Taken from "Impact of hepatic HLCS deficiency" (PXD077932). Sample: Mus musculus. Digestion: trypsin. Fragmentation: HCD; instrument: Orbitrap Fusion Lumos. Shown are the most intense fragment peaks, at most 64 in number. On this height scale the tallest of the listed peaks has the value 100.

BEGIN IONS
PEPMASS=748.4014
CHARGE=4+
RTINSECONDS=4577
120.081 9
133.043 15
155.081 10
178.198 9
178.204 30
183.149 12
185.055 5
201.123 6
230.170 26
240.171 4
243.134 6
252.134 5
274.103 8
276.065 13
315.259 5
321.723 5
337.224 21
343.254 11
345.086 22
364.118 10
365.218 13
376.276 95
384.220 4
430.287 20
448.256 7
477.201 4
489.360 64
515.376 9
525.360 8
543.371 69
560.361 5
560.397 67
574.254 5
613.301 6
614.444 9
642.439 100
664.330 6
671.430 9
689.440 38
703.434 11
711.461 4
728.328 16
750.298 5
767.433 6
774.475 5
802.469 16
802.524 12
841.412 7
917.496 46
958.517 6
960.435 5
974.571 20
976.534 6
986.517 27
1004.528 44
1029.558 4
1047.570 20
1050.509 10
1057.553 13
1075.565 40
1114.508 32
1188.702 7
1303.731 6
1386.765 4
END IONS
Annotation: Imm-C(cam) at 133.043, internal PG at 155.081, internal SL at 201.123, intact tag at 230.170, internal LE at 243.134, internal PGP at 252.134, internal DSA at 274.103, internal C[Carbamidomethyl]D at 276.065, a1 at 315.259, b1 at 343.254, internal TM[Oxidation]D at 364.118, internal PGPI at 365.218, y1 at 376.276, b2 at 430.287, internal ITM[Oxidation]D at 477.201, y2 at 489.360, a3 at 515.376, b3-H2O at 525.360, b3 at 543.371, y3 at 560.397, internal PITM[Oxidation]D at 574.254, internal PGPITM[Oxidation] at 613.301, a4 at 614.444, b4 at 642.439, y4-H2O at 671.430, y4 at 689.440, a5 at 774.475, b5 at 802.469, y5 at 802.524, b6 at 917.496, y16++ at 958.517, y7 at 974.571, a7 at 976.534, b7-H2O at 986.517, b7 at 1004.528, a8 at 1047.570, b8-H2O at 1057.553, b8 at 1075.565, y9 at 1188.702, y10 at 1303.731, y11-CH4SO at 1386.765
First choice: [TMT6plex]-LSLVC[Carbamidomethyl]DSAPGPITM[Oxidation]DLTGDLEALK[TMT6plex]
Match confidence: high
Chemical formula: C124[13C]8H222N28[15N]2O43S2 | Share of listed intensity explained: 79% | Bonds covered: 16 of 23 | Species: Mus musculus | Observed mass: 2989.576 Da | Stretches of unproven order: P9-M14, L16-T17, G18-D19